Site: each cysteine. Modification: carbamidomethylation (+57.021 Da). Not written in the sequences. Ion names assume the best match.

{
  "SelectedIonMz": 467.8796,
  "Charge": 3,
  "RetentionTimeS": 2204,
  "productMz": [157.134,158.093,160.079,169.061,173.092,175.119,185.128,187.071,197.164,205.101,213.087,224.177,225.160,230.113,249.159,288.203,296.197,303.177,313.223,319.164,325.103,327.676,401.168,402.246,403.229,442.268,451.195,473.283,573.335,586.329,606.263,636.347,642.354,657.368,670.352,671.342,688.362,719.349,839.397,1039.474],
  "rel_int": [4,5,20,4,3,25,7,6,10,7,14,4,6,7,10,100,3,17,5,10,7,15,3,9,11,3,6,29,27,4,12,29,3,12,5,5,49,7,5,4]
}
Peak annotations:
158.093,y1-NH3
175.119,y1
205.101,a2
303.177,y2
606.263,y5
719.349,y6
839.397,y7-NH3
Possible identities:
#1 MTPTDHLGMDQR	more likely than not, 75%
#2 anything else	less likely, 25%
Precursor neutral mass: 1400.617 Da

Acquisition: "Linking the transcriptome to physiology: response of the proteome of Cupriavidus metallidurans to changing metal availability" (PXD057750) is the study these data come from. Species of origin: Cupriavidus metallidurans CH34. The sample: medium: Tris-buffered mineral salt medium with sodium gluconate. The sample was digested using trypsin. Instrument: Orbitrap Exploris 480 (fragmentation by HCD).